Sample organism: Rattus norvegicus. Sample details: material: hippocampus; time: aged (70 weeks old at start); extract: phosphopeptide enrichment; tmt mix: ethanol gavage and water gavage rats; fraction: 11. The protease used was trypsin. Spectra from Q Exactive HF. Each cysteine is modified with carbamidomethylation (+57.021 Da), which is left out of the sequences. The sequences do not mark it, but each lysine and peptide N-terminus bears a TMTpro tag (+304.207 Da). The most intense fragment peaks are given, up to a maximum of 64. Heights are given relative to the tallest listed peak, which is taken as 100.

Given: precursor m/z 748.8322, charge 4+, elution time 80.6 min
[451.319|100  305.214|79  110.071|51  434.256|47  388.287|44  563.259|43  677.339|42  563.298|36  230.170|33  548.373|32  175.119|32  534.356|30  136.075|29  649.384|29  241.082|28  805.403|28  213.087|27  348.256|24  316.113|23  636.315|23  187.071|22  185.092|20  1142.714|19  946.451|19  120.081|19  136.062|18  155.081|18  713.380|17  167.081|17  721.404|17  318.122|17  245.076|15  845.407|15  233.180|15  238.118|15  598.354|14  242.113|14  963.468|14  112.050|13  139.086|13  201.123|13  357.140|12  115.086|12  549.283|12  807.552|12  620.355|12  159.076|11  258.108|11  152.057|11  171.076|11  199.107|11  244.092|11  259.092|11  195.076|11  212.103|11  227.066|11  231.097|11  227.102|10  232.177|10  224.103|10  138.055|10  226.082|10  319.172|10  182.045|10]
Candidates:
1. EENQTGPTTT(ph)PS(ph)DTQDLDM(ox)K, 20%
2. EENQTGPT(ph)TT(ph)PSDTQDLDM(ox)K, 15%
3. EENQTGPTT(ph)T(ph)PSDTQDLDM(ox)K, 15%
4. EENQTGPTTT(ph)PSDT(ph)QDLDM(ox)K, 10%
Same sequence; the site is what is uncertain.
Peak assignments, assuming the first: 451.319 (y(1)) | 305.214 (intact tag) | 434.256 (b(1)) | 677.339 (b(3)) | 563.298 (b(2)) | 534.356 (y(2)-64) | 649.384 (y(3)-64) | 805.403 (b(4)) | 713.380 (y(3)) | 598.354 (y(2)) | 963.468 (b(6))